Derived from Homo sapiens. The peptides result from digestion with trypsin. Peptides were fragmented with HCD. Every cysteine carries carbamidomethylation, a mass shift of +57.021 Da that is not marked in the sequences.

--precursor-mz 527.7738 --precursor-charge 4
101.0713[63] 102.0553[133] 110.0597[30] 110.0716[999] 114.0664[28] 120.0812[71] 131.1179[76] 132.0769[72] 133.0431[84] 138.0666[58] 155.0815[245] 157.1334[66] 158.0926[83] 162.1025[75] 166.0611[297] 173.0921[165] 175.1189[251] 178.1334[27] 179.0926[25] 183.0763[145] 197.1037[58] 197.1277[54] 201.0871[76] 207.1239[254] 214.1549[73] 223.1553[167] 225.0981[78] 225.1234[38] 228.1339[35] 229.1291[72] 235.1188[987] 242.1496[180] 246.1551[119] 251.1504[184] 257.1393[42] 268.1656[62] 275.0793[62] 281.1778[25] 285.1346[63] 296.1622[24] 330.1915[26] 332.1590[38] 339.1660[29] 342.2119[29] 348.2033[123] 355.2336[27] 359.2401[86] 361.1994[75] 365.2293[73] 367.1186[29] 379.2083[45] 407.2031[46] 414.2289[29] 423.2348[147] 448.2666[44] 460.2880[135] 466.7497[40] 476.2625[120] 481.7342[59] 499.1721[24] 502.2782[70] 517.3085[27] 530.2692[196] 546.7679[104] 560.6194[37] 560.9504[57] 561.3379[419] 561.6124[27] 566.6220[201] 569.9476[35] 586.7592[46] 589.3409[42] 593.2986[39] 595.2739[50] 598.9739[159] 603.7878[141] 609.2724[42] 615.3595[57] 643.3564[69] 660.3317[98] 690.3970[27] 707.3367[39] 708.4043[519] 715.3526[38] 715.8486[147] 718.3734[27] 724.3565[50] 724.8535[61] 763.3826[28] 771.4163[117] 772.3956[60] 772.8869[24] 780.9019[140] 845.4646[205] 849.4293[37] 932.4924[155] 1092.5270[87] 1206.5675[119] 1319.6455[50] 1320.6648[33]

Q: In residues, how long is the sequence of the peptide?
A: The peptide is 18 residues long.

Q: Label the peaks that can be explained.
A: y1 +R 175.12; y2 +A 246.16; y3 +I 359.24; y4 +T 460.29; y5 +T 561.34; y6 +F 708.40; y7 +H 845.46; y7^2 423.23; y8 +S 932.49; y8^2 466.75; y9 +C 1092.53; y9^2 546.77; y10 +N 1206.57; y10^2 603.79; y11 +I 1319.65; y11^2 660.33; y12^2 +Q 724.36; y13^2 +L 780.90; y14^2 +H 849.43; y14^3 566.62; y15^3 +P 598.97; b2 +EA 201.09; y1-17 158.09; y2-17 229.13; y3-17 342.21; y6-18 690.40; y7-18^2 414.23; y10-17^2 595.27; y12-18^2 715.35; y12-17^2 715.85; b2-18 183.08; b3-18 296.16; b5-18 530.27; b6-18 643.36; b7-18 771.42; b7-17 772.40; a1 102.06; a2 173.09; int SH-28 197.10; int PH-28 207.12; int LQ-28 214.15; int HL-28 223.16; int SH 225.10; int IN 228.13; int PH 235.12; int LQ 242.15; int HL 251.15; int HF-28 257.14; int NC 275.08; int HF 285.13; int LPH 348.20; int LQI 355.23; int HLQ 379.21; int PHLQ 476.26; int NCSH 499.17; immonium Q 101.07; immonium H 110.07; immonium F 120.08; immonium C(cam) 133.04; y12^2 isotope 724.85

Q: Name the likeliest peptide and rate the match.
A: EALPHLQINCSHFTTIAR
Confidence: almost certain

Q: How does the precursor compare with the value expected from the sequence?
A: Computed m/z 527.7731, giving +1.3 ppm error.